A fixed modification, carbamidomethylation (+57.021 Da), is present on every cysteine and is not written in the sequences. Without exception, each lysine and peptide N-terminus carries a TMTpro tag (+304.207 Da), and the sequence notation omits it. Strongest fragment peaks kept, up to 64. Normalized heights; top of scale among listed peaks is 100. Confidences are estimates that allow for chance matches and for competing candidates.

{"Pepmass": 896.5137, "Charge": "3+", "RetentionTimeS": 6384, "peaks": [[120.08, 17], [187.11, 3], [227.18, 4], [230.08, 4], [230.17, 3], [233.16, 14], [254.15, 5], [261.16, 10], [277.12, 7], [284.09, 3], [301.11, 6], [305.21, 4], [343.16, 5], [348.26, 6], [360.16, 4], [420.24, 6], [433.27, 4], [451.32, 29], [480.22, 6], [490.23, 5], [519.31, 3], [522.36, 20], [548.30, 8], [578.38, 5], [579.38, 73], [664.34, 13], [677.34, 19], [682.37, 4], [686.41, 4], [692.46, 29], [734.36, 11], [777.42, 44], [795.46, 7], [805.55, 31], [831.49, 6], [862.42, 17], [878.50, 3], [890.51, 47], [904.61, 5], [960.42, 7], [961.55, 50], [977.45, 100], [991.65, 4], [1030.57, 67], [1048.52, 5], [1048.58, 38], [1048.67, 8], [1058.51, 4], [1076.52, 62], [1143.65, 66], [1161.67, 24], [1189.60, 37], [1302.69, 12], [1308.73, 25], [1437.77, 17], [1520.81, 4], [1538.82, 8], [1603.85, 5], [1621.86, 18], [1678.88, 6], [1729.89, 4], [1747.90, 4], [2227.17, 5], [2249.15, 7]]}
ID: QACILASIFETTGSVLLGAK, 0.99
Mods: only the fixed ones
Chemical formula: C108[13C]14H205N25[15N]4O35S
Monoisotopic mass: 2686.5225 Da
Explained intensity: 64%
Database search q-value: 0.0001
Source protein: Sodium-dependent phosphate transporter 2 (Slc20a2, Q63488)
Taxon: Rattus norvegicus
Neutral mass: 2686.519 Da
Marked peaks: y3 at 579.38 | b7-H2O at 1030.57 | b8-H2O at 1143.65 | b6 at 961.55 | b5 at 890.51 | b4 at 777.42 | b7 at 1048.58 | y5 at 805.55 | y1 at 451.32 | y4 at 692.46 | b9 at 1308.73 | b8 at 1161.67 | y2 at 522.36 | b12-H2O at 1621.86 | immonium F at 120.08 | b10 at 1437.77 | internal IF-CO at 233.16 | b3 at 664.34 | internal IF at 261.16 | b11 at 1538.82 | y8 at 1048.67 | internal FE at 277.12 | b13-H2O at 1678.88 | y6 at 904.61 | intact tag at 305.21 | y7 at 991.65 | b11-H2O at 1520.81 | internal IL at 227.18 | b1 at 433.27 | internal SV at 187.11

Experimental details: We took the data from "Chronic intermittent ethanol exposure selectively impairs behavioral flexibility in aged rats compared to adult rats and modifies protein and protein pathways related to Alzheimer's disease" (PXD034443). The sample comes from Rattus norvegicus. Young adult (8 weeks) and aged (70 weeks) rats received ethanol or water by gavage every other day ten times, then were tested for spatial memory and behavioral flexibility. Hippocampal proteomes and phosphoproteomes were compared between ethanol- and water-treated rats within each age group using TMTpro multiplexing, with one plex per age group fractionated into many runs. Recorded for this sample: material: hippocampus; time: aged (70 weeks old at start); tmt mix: ethanol gavage and water gavage rats; fraction: 3. Protein cleavage by trypsin. The measurements were made on Q Exactive HF.